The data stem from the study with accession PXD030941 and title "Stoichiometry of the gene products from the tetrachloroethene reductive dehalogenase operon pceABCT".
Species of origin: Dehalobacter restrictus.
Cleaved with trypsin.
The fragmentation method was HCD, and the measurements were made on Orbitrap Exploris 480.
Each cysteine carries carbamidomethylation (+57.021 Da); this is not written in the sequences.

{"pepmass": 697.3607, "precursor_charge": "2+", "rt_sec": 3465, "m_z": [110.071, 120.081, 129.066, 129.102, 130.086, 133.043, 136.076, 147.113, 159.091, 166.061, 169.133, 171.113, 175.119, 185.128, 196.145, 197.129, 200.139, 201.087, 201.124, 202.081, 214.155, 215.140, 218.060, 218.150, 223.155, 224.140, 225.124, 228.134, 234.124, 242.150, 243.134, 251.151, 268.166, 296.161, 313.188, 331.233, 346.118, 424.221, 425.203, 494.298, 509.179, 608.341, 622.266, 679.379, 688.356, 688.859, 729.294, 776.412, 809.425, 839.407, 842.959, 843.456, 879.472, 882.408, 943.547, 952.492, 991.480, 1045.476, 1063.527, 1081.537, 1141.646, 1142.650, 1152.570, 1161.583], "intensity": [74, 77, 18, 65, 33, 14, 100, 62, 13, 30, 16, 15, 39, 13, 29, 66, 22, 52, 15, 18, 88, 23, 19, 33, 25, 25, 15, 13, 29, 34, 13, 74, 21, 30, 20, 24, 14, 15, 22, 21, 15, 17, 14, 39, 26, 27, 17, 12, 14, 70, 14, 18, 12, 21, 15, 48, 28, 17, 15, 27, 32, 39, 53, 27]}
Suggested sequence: QLAELCANYLAK
Confidence in the match: 99%
Modified residues: only the fixed ones
Molecular formula: C61H100N16O19S
Error: -0.2 ppm
Bonds covered: 10 of 11
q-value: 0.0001
Peak annotations: 129.102 y1-H2O | 130.086 y1-NH3 | 133.043 immonium C(cam) | 136.076 immonium Y | 147.113 y1 | 185.128 int. LA | 200.139 y2-H2O | 201.087 int. AE | 201.124 y2-NH3 | 214.155 a2 | 215.140 int. EL-CO | 218.150 y2 | 224.140 b2-H2O | 225.124 b2-NH3 | 242.150 b2 | 243.134 int. EL | 296.161 b3-NH3 | 313.188 b3 | 331.233 y3 | 346.118 int. CAN | 424.221 b4-H2O | 425.203 b4-NH3 | 494.298 y4 | 509.179 int. CANY | 608.341 y5 | 679.379 y6 | 688.356 prec-H2O 2+ | 688.859 prec-H2O 2+ isotope | 839.407 y7 | 882.408 b8-H2O | 952.492 y8 | 1045.476 b9-H2O | 1063.527 y9-H2O | 1081.537 y9 | 1152.570 y10